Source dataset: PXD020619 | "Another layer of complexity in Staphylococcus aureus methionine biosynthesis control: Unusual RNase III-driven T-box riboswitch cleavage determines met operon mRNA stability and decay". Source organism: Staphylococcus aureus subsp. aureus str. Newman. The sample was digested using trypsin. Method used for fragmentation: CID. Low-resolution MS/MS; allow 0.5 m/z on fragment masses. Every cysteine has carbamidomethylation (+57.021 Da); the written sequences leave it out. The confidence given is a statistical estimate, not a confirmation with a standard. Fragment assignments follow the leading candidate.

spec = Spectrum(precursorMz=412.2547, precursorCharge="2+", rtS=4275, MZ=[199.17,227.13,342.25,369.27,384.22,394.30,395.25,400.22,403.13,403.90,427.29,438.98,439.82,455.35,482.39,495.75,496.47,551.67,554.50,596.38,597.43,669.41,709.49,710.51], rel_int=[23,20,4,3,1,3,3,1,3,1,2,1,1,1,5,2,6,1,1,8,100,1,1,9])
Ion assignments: {"y_5": 597.43, "a_2": 199.17, "b_2": 227.13, "y_6": 710.51, "y_4": 482.39, "b_3": 342.25, "y_3": 369.27, "b_4": 455.35, "b_6": 669.41}
Putative peptide: LLDIVDK[Label:13C(6)15N(2)]
Probability: 99%
Monoisotopic mass: 822.4942 Da
Explained intensity: 82%
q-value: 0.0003
Observed mass: 822.495 Da